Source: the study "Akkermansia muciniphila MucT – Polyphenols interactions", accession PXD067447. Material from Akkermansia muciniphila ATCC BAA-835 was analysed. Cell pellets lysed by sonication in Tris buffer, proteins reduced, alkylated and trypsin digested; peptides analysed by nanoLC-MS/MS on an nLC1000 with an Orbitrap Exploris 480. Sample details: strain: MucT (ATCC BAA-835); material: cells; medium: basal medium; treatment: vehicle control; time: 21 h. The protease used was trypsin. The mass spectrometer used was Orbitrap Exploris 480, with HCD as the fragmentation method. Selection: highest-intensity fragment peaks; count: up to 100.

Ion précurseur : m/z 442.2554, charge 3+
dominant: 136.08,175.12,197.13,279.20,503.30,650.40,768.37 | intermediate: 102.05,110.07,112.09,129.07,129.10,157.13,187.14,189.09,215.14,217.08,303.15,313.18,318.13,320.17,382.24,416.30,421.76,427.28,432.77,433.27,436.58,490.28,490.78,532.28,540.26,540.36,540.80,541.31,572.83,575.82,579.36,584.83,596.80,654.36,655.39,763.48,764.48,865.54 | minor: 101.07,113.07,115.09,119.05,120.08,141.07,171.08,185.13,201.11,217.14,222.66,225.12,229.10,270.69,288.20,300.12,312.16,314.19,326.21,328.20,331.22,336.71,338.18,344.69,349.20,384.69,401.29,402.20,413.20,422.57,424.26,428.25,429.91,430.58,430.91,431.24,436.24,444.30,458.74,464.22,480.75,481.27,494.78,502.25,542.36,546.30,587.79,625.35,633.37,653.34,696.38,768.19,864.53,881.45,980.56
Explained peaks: y1 at 175.12; y2 at 331.22; y3 at 444.30; y3^2+ at 222.66; y4^2+ at 279.20; y5^2+ at 336.71; y7^2+ at 421.76; y8^2+ at 503.30; b2 at 320.17; b4 at 540.26; b5 at 653.34; b6 at 768.37; b6^2+ at 384.69; b7 at 881.45; b9^2+ at 575.82; y2-NH3 at 314.19; y3-NH3 at 427.28; y4-NH3 at 540.36; y4-NH3^2+ at 270.69; y5-NH3 at 655.39; y5-NH3^2+ at 328.20; y8-NH3^2+ at 494.78; y9-NH3^2+ at 572.83; b2-NH3 at 303.15; prec-H2O^3+ at 436.24; prec-NH3^3+ at 436.58; Imm-R-NH3 at 112.09; Imm-Y at 136.08
Best candidate: YRYGIDLLRR (prob. 99%)
PTMs: none | Elemental formula: C60H97N19O15 | Precursor error: +2.4 ppm | Matched intensity: 45% | Backbone bonds with an ion: 8 of 9 | Precursor neutral mass: 1323.744 Da